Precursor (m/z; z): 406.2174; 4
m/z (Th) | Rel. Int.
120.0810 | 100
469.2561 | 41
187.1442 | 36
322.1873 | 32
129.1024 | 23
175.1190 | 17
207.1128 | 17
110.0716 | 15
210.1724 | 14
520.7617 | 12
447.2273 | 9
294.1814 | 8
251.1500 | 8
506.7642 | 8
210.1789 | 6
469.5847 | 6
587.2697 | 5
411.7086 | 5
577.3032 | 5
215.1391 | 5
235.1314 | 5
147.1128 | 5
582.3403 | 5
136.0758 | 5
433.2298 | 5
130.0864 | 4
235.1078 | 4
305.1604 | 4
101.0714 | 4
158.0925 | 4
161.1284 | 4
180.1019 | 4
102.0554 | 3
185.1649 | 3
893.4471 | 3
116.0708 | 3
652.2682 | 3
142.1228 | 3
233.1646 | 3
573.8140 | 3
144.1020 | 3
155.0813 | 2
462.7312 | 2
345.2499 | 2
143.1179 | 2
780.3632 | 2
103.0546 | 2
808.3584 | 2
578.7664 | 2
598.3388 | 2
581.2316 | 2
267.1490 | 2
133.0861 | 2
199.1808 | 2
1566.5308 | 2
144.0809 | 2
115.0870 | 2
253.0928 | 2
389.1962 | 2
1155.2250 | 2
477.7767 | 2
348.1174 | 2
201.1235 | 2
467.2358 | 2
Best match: IKAEHQDAFLFFR, 0.99
Modified residues: none | Theoretical neutral mass: 1620.8413 Da | Error: -0.5 ppm | Backbone bonds with an ion: 6 of 12 | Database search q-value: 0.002 | Protein: DNA mismatch repair protein MutS (mutS, P49849) | Location: 14-26 | Taxon: Bacillus subtilis | Precursor neutral mass: 1620.840 Da | Order not fixed by the main ion series: I1-D7
Annotated peaks:
m/z 101.0714: immonium Q
m/z 102.0554: immonium E
m/z 110.0716: immonium H
m/z 120.0810: immonium F
m/z 158.0925: y1-NH3
m/z 175.1190: y1
m/z 235.1314: y3++
m/z 305.1604: y2-NH3
m/z 322.1873: y2
m/z 411.7086: b7++
m/z 447.2273: b8++
m/z 469.2561: y3
m/z 520.7617: b9++
m/z 577.3032: b10++
m/z 582.3403: y4
m/z 893.4471: b8

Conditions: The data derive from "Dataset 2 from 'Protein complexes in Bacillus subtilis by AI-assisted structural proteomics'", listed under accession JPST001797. The material is from Bacillus subtilis subsp. subtilis str. 168. Experimental condition: strain: 168; material: cell debris (insoluble fraction); treatment: in-cell crosslinking with DSSO; fraction: SCX 17-21. The peptides come from proteins digested with trypsin. Mass spectrometer: Q Exactive HF.